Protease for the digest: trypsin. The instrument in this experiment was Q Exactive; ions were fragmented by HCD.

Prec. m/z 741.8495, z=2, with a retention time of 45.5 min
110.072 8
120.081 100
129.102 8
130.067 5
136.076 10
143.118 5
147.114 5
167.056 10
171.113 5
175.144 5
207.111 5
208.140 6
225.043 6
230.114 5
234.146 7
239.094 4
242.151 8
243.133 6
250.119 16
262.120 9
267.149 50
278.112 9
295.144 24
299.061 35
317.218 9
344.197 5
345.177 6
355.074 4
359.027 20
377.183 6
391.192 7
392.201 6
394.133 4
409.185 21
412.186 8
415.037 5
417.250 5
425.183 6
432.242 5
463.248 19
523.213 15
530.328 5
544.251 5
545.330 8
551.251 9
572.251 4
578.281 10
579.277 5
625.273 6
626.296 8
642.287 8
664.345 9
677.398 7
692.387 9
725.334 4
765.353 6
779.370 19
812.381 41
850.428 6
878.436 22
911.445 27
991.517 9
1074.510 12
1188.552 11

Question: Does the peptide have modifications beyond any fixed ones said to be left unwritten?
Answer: None to report.

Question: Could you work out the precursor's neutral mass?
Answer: The neutral mass is 1481.684 Da, from (m/z − 1.00728) × 2.

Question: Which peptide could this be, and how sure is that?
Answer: FFNYVSFDTQSK (0.99)

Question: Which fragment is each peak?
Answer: y1 = 147.114, y2 = 234.146, y4 = 463.248, y5 = 578.281, y6 = 725.334, y7 = 812.381, y8 = 911.445, y9 = 1074.510, y10 = 1188.552, b2 = 295.144, b3 = 409.185, b4 = 572.251, y1-H2O = 129.102, y3-H2O = 344.197, y3-NH3 = 345.177, a2 = 267.149, internal TQ = 230.114, internal NY-CO = 250.119, internal FN = 262.120, internal NY = 278.112, internal NYV = 377.183, internal FNY = 425.183, F immonium = 120.081, Y immonium = 136.076

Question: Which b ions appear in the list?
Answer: b2, b3 and b4.

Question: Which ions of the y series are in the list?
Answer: y1, y2, y4, y5, y6, y7, y8, y9 and y10.

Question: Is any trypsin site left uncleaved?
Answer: Missed cleavages: none.